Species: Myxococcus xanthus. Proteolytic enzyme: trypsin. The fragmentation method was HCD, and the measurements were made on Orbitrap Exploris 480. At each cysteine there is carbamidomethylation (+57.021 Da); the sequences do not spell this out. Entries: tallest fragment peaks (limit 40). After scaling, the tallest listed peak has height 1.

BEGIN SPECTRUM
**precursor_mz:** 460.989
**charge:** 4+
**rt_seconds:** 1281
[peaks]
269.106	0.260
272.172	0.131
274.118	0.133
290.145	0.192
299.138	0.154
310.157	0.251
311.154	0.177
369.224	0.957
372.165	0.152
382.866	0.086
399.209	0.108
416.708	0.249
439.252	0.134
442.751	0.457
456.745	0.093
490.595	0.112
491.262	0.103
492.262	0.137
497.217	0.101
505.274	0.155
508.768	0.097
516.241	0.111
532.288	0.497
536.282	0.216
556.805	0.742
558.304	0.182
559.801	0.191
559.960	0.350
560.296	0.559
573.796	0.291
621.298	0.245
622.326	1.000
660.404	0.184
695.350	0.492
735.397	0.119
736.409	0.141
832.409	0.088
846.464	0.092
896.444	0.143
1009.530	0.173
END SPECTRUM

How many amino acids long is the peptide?
It contains 13 residues.

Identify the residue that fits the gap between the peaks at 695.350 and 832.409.
A residue mass of 137.059, that of histidine (H), matches the observed gap of 137.059.

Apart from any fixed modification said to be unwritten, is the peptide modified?
Yes: biotinylation on K4.

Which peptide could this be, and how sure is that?
- YAHK[+226.0776]VAIHYYPPR (0.90)

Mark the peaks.
| m/z | ion |
|---|---|
| 272.17 | y2 |
| 369.22 | y3 |
| 532.29 | y4 |
| 695.35 | y5 |
| 832.41 | y6 |
| 416.71 | y6++ |
| 508.77 | y8++ |
| 558.30 | y9++ |
| 735.40 | y10++ |
| 490.60 | y10+++ |
| 536.28 | y11+++ |
| 559.96 | y12+++ |
| 372.17 | b3 |
| 896.44 | b6 |
| 1009.53 | b7 |
| 573.80 | b8++ |
| 382.87 | b8+++ |
| 560.30 | y12+++ isotope |

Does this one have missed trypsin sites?
It has none.

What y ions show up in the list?
y2, y3, y4, y5, y6, y8, y9, y10, y11 and y12.

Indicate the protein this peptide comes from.
Myo-inositol-1-phosphate synthase (MXAN_0452, Q1DF51), residues 317 to 329.